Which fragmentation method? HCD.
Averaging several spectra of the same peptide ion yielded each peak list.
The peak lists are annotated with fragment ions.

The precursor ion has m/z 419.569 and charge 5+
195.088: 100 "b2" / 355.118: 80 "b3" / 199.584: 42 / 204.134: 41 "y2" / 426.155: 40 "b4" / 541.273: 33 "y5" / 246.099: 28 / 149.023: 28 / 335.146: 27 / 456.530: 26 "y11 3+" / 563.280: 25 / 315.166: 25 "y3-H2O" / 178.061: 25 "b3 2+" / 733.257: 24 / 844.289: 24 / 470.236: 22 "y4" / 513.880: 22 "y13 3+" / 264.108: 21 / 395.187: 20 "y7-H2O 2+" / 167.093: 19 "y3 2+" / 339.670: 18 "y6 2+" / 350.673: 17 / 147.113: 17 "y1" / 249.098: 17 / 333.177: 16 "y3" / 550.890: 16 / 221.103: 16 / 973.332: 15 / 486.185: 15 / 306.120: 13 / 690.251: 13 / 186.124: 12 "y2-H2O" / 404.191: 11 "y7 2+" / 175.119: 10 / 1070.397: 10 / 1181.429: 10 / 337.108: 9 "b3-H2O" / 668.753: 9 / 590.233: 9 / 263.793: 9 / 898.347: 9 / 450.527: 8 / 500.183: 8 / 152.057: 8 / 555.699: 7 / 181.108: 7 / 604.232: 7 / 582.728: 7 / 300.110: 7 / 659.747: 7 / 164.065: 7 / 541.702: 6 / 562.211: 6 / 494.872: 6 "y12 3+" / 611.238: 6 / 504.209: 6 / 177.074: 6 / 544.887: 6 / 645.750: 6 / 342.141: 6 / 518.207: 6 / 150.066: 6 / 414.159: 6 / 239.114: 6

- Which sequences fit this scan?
  GHC[Carbamidomethyl]AEGDC[Carbamidomethyl]REDEHAHEGK
Assignment confidence: near certain, 99%
Lower-ranked matches: nothing close

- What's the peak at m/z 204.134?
  The ion at m/z 204.134 is y2, corresponding to the last 2 residues (GK), charge 1+.

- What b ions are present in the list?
  b2, b3 and b4.

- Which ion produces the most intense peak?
  mz=195.088; ion=b2; description=the first 2 residues (GH), charge 1+

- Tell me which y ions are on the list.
  y1, y2, y3, y4, y5, y6, y7, y11, y12 and y13.